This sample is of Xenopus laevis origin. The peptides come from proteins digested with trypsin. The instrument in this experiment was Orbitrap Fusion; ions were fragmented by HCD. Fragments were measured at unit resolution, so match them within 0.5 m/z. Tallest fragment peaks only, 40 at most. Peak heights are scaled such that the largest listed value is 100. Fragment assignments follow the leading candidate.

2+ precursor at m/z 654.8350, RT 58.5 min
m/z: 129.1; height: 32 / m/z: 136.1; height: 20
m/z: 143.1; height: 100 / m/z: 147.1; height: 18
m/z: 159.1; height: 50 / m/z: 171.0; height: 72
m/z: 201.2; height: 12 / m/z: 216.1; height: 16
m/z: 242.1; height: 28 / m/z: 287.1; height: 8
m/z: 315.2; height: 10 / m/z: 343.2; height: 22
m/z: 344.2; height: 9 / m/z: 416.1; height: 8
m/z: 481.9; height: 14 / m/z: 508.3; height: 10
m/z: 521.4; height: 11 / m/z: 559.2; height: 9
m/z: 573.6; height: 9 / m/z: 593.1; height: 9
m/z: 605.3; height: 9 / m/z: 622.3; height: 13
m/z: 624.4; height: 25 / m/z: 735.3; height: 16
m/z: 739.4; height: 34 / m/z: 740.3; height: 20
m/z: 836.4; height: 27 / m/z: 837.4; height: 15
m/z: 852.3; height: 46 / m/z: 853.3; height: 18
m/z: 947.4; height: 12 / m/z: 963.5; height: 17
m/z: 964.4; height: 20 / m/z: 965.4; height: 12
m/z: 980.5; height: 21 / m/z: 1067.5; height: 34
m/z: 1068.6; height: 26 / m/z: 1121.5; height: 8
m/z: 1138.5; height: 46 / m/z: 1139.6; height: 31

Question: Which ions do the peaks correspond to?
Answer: y1 +K (147.1), y4 +NFL (521.4), y5 +C (624.4), y6 +D (739.4), y7 +L (852.3), y8 +Q (980.5), y9 +S (1067.5), y10 +A (1138.5), b2 +AV (171.0), b3 +A (242.1), y1-H2O (129.1), y8-NH3 (963.5), y8-H2O²⁺ (481.9), y10-NH3 (1121.5), a2 (143.1), y6 isotope (740.3), y7 isotope (853.3), y9 isotope (1068.6), y10 isotope (1139.6)

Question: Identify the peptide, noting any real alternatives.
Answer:
* AVASQLDCNFLK - 99%

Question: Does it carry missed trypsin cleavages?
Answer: Zero.

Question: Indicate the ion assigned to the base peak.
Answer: m/z 143.1 is labelled a2, which refers to the first 2 residues (AV), charge 1+, minus CO.

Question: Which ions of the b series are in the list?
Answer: b2 and b3.

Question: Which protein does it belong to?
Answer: 26S proteasome regulatory subunit 10B (psmc6.L, A0A1L8F9T2), residues 200 to 211; number of other genes with the same peptide: 3.